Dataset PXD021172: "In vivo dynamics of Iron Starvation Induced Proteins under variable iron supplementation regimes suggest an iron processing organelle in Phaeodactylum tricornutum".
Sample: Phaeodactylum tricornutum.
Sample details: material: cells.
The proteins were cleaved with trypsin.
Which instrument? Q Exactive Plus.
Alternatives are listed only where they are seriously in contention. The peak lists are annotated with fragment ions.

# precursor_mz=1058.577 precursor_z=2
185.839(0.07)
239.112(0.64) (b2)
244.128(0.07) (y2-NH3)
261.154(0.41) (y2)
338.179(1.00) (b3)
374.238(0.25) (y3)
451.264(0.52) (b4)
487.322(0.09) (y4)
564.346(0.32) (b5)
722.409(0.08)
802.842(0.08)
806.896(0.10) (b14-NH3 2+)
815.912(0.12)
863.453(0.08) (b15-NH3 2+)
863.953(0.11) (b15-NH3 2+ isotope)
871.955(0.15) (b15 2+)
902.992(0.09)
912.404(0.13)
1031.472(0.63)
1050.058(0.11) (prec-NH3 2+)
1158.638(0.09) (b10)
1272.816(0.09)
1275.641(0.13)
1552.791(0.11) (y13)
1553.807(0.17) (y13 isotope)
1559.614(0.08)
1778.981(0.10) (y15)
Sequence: THVILHSNQKDENLLINK 90%
PTMs: none; Formula: C92H154N28O29; Calculated monoisotopic mass: 2115.1437 Da; Matched intensity: 74%; Bond coverage: 8 of 17; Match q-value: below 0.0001; From protein: Calreticulin (PHATRDRAFT_41172, B7GDH4); Location: 149-166; Organism: Phaeodactylum tricornutum; Observed mass: 2115.139 Da; Stretches of unproven order: T1-H2, H6-K10, D11-L14, N17-K18